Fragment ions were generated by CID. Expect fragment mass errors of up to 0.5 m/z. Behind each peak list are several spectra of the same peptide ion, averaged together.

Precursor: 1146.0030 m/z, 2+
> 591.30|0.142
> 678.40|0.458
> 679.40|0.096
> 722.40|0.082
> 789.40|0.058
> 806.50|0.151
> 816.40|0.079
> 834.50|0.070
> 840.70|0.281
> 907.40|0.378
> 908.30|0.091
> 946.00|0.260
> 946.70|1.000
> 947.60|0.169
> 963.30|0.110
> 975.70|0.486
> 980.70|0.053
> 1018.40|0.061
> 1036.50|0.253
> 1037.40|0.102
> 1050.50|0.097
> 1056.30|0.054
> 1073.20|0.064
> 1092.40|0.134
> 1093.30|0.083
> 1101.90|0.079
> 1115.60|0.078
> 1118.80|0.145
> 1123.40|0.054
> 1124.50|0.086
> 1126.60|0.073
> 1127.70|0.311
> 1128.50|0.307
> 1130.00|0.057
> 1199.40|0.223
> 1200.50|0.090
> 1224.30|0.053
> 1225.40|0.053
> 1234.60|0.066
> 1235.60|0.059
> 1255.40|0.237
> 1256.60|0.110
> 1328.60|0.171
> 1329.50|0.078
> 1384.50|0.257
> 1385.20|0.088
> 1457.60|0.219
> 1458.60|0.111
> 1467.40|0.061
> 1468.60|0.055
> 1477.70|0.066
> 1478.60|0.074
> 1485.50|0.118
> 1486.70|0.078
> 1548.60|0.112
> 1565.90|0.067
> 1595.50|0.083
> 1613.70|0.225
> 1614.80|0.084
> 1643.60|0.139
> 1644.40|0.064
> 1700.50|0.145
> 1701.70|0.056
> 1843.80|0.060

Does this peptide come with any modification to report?
Nope.

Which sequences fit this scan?
ELYELWEEYETQSSEEAR 99%

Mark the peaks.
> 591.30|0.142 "y5"
> 678.40|0.458 "y6"
> 679.40|0.096 "y6 iso1"
> 722.40|0.082 "?"
> 789.40|0.058 "y7-17"
> 806.50|0.151 "y7"
> 816.40|0.079 "b6-18"
> 834.50|0.070 "b6"
> 840.70|0.281 "?"
> 907.40|0.378 "y8"
> 908.30|0.091 "y8 iso1"
> 946.00|0.260 "?"
> 946.70|1.000 "?"
> 947.60|0.169 "?"
> 963.30|0.110 "b7"
> 975.70|0.486 "?"
> 980.70|0.053 "?"
> 1018.40|0.061 "y9-18"
> 1036.50|0.253 "y9"
> 1037.40|0.102 "y9 iso1"
> 1050.50|0.097 "?"
> 1056.30|0.054 "?"
> 1073.20|0.064 "?"
> 1092.40|0.134 "b8"
> 1093.30|0.083 "b8 iso1"
> 1101.90|0.079 "?"
> 1115.60|0.078 "?"
> 1118.80|0.145 "?"
> 1123.40|0.054 "?"
> 1124.50|0.086 "?"
> 1126.60|0.073 "?"
> 1127.70|0.311 "?"
> 1128.50|0.307 "?"
> 1130.00|0.057 "?"
> 1199.40|0.223 "y10"
> 1200.50|0.090 "y10 iso1"
> 1224.30|0.053 "?"
> 1225.40|0.053 "?"
> 1234.60|0.066 "?"
> 1235.60|0.059 "?"
> 1255.40|0.237 "b9"
> 1256.60|0.110 "b9 iso1"
> 1328.60|0.171 "y11"
> 1329.50|0.078 "y11 iso1"
> 1384.50|0.257 "b10"
> 1385.20|0.088 "?"
> 1457.60|0.219 "y12"
> 1458.60|0.111 "y12 iso1"
> 1467.40|0.061 "?"
> 1468.60|0.055 "?"
> 1477.70|0.066 "?"
> 1478.60|0.074 "?"
> 1485.50|0.118 "b11"
> 1486.70|0.078 "b11 iso1"
> 1548.60|0.112 "?"
> 1565.90|0.067 "?"
> 1595.50|0.083 "?"
> 1613.70|0.225 "b12"
> 1614.80|0.084 "b12 iso1"
> 1643.60|0.139 "y13"
> 1644.40|0.064 "y13 iso1"
> 1700.50|0.145 "b13"
> 1701.70|0.056 "b13 iso1"
> 1843.80|0.060 "?"